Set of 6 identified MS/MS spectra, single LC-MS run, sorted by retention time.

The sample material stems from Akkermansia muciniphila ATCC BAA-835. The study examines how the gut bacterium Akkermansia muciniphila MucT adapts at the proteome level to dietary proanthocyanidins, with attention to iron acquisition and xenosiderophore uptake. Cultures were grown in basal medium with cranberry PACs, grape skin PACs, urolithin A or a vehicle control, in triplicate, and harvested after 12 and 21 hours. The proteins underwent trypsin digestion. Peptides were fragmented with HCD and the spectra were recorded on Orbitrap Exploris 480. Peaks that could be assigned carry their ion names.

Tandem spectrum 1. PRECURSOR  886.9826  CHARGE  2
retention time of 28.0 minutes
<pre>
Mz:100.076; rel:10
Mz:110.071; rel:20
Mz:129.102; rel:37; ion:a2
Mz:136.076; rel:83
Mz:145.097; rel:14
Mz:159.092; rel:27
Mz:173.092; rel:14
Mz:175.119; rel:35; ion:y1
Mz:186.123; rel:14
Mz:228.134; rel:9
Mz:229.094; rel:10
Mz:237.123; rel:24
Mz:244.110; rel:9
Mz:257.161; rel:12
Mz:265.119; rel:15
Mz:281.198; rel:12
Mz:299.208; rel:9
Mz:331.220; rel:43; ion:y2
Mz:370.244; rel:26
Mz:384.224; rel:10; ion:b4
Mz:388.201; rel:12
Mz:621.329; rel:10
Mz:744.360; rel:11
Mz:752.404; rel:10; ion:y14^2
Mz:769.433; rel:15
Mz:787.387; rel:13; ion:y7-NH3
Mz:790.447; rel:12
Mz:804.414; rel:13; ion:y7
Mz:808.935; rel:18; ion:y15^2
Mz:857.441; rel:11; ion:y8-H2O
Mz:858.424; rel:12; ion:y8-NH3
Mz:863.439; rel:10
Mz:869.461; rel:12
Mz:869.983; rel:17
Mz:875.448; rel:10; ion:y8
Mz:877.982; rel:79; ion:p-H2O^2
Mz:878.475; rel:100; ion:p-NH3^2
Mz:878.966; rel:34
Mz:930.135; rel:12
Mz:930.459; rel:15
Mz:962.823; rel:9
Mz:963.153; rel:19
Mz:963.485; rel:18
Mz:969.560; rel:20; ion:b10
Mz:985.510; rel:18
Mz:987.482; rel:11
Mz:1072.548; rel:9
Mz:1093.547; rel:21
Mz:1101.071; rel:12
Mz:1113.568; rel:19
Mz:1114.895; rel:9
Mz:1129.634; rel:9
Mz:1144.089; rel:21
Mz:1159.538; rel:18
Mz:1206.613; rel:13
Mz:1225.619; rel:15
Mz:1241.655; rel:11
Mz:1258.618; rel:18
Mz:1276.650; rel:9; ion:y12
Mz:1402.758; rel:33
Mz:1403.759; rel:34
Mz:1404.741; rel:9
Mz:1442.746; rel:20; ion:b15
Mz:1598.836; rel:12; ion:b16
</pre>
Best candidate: GVLNICAVKAPGFGDRR
Reliability: firm, 99%
Molecular formula: C77H129N25O21S
Calculated monoisotopic mass: 1771.9516 Da
Matched intensity: 36%
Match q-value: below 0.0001
Neutral mass: 1771.951 Da
Likely also present: GKIAPVISDTPVNVSFK (2+), giving b2 = 186.123 | b3 = 299.208 | b4 = 370.244 | y7 = 790.447 | y10 = 1093.547 | y13 = 1402.758

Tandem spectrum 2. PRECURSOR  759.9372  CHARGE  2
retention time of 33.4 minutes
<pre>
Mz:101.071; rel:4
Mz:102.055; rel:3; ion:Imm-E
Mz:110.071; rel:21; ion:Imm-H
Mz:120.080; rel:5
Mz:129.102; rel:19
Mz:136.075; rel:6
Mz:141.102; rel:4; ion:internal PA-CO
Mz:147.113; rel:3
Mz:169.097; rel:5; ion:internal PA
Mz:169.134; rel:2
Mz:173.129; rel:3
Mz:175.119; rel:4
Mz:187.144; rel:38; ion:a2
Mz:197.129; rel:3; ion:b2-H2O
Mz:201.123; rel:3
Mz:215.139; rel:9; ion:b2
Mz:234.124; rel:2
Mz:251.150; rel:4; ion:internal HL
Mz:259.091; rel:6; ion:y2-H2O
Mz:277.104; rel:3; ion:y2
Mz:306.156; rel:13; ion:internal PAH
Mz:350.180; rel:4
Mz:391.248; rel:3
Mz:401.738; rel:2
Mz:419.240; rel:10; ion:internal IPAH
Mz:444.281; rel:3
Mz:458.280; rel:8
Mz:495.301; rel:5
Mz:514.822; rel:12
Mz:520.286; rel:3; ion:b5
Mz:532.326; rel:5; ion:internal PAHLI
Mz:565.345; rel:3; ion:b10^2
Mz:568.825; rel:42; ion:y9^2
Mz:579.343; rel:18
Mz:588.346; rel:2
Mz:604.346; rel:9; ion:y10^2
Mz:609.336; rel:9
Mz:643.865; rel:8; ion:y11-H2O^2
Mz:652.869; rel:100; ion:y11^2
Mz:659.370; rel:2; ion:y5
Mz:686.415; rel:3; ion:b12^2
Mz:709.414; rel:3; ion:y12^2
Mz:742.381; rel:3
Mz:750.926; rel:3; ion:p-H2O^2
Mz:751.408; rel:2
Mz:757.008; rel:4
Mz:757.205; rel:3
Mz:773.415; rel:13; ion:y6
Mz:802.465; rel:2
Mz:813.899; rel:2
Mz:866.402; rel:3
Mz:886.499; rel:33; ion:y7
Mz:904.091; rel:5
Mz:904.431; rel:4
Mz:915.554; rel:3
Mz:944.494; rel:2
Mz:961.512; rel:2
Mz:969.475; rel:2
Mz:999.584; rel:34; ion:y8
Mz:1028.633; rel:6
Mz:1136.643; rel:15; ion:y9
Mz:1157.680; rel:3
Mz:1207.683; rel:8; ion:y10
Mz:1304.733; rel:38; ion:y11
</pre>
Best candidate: TIPAHLINRLLEE
Reliability: firm, 99%
Molecular formula: C68H115N19O20
Calculated monoisotopic mass: 1517.8566 Da
Matched intensity: 73%
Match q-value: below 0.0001
Neutral mass: 1517.860 Da

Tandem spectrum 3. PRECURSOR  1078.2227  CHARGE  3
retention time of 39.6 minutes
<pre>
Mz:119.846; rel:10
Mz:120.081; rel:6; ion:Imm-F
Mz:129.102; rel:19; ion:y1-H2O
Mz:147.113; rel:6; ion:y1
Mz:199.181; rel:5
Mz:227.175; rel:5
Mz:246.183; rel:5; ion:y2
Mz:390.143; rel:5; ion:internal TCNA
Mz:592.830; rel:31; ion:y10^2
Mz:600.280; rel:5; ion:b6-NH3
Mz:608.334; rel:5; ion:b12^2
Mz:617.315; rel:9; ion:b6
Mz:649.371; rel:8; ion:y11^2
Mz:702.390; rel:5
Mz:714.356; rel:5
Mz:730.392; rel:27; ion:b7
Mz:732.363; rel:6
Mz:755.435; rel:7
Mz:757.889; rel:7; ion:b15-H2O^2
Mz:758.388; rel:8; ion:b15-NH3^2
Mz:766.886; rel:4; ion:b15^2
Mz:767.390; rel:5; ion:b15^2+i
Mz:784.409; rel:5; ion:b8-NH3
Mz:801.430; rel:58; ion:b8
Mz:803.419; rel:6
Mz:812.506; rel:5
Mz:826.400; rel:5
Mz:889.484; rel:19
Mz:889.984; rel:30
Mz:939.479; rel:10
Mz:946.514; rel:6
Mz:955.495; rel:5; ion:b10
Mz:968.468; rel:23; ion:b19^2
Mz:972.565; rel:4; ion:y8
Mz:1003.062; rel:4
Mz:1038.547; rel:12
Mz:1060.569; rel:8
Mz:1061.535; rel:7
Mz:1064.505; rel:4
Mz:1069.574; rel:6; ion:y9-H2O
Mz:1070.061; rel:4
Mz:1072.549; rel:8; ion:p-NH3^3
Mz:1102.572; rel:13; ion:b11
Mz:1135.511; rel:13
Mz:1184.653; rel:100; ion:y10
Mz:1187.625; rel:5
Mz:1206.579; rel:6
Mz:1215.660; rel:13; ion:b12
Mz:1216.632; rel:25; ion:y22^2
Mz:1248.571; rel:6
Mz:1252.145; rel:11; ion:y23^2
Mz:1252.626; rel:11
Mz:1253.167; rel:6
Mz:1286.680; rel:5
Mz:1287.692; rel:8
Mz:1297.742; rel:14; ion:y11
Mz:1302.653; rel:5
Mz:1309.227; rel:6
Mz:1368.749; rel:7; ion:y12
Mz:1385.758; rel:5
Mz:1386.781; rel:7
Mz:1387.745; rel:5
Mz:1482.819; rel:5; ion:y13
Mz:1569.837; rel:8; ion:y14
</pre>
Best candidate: KVTCNAIAPGFISTEMSNAIPDNLKEEIVK
Reliability: firm, 99%
Molecular formula: C141H234N36O46S2
Calculated monoisotopic mass: 3231.6519 Da
Matched intensity: 64%
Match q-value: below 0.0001
Neutral mass: 3231.646 Da

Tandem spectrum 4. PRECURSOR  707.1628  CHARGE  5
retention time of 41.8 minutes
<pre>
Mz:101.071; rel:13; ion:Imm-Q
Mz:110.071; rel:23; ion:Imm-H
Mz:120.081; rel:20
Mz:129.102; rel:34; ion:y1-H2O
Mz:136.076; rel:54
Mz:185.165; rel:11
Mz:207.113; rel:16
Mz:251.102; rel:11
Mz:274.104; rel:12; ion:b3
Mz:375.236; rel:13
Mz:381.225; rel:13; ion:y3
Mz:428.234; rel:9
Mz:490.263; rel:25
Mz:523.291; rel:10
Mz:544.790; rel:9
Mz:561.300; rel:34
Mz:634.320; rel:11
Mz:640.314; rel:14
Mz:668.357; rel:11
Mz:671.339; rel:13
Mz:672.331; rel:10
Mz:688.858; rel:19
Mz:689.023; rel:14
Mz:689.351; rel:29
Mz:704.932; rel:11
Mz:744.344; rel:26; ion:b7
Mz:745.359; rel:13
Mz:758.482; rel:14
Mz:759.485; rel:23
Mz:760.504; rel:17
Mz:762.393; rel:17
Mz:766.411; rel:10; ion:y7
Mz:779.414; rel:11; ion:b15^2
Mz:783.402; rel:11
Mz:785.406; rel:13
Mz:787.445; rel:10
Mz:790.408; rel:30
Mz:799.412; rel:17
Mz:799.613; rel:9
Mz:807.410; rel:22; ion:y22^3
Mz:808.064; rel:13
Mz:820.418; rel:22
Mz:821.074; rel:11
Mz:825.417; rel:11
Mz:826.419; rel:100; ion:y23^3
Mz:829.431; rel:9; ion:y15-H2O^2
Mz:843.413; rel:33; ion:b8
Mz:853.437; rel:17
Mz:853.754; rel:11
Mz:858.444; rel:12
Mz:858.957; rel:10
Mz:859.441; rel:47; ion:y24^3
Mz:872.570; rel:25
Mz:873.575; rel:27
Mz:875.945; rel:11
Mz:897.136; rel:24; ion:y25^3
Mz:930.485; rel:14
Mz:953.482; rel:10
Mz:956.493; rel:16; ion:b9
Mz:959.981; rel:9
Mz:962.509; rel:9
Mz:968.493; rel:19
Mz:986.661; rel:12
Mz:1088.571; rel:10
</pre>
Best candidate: TGDIDELVLVGGMTRMPAVQEMAHTLAGKEPHK
Reliability: good, 90%
Molecular formula: C151H251N43O48S3
Calculated monoisotopic mass: 3530.7684 Da
Matched intensity: 34%
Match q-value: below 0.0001
Neutral mass: 3530.778 Da

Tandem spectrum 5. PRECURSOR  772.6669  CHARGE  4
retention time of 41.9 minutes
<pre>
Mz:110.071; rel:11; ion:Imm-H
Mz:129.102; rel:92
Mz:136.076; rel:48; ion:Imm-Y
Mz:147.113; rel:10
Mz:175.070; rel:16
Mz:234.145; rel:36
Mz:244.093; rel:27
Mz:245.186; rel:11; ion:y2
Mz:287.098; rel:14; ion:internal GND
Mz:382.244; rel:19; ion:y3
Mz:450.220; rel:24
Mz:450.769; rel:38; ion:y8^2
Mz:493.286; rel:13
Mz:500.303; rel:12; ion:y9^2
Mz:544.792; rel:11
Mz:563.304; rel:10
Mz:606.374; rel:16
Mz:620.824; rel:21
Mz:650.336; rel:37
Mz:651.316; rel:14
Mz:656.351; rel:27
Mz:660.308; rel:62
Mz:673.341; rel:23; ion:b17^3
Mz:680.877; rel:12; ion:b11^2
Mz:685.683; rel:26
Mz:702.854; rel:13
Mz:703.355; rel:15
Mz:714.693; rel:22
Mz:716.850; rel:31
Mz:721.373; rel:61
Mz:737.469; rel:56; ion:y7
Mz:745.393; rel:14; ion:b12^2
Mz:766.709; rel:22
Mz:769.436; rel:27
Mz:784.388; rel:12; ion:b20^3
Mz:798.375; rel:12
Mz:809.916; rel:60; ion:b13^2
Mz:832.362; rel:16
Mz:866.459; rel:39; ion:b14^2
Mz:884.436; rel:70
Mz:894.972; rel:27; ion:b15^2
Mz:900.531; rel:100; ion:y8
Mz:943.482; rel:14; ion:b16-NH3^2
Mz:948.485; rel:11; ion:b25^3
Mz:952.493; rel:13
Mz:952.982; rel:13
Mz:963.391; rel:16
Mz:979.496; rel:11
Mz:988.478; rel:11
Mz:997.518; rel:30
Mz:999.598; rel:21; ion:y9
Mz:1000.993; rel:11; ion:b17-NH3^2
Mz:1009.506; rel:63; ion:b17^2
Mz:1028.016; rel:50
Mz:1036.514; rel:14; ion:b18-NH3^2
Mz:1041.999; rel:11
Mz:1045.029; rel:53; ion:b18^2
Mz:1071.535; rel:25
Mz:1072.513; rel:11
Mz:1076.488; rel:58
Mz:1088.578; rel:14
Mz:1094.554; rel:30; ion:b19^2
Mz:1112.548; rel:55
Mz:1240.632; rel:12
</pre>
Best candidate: MAKYNQLLRIEEELGNDAVYGGKIHIL
Reliability: good, 90%
Molecular formula: C138H223N37O41S
Calculated monoisotopic mass: 3086.6223 Da
Matched intensity: 40%
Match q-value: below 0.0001
Neutral mass: 3086.638 Da
Likely also present: SSSPAMRDMLKDLYASISESK (3+), giving y1 = 147.113 | b2 = 175.070 | y2 = 234.145 | y4 = 450.220 | y5 = 563.304 | y6 = 650.336 | y7 = 721.373 | b8 = 832.362 | y8 = 884.436 | y9 = 997.518 | b10 = 1076.488 | y10 = 1112.548

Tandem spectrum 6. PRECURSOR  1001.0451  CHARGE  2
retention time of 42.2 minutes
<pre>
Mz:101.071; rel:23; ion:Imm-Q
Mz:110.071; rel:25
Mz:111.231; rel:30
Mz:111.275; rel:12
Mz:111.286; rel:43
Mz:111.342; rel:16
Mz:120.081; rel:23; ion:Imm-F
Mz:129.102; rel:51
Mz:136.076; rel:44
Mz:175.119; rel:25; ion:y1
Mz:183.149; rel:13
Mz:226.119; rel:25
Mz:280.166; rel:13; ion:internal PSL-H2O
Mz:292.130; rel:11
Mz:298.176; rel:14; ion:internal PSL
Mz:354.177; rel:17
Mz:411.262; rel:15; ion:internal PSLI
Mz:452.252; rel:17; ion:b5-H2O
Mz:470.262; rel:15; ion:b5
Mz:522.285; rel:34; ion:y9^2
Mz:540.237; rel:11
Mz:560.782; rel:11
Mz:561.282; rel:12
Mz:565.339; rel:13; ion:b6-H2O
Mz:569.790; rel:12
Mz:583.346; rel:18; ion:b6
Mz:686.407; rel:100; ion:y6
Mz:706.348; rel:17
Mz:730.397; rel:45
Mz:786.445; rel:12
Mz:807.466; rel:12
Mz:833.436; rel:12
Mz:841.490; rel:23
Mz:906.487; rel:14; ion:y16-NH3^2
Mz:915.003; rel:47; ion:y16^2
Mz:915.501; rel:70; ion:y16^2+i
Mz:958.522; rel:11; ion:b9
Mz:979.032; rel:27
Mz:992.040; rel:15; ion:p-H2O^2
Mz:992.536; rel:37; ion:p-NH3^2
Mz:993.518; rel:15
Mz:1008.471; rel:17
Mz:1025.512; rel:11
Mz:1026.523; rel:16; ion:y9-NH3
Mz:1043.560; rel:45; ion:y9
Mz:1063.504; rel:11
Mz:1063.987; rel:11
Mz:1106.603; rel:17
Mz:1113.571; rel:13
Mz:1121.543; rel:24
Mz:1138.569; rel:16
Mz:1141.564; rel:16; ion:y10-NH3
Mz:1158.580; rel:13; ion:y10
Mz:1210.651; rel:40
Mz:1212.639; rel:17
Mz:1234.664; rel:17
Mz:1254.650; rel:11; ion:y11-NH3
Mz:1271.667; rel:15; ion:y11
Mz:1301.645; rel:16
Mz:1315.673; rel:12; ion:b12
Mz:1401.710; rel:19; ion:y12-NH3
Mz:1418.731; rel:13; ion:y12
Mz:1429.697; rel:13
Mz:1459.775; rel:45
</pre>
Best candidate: TAPSLIFIDEIDAVGRQR
Reliability: good, 90%
Molecular formula: C88H145N25O28
Calculated monoisotopic mass: 2000.0691 Da
Matched intensity: 46%
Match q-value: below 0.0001
Neutral mass: 2000.076 Da
Likely also present: QAATLVHCSNLYQIPQQADLAEFIVTK (3+), giving y7 = 807.466 | y10 = 1106.603 | b11 = 1138.569 | y11 = 1234.664 | b13 = 1429.697 | y13 = 1459.775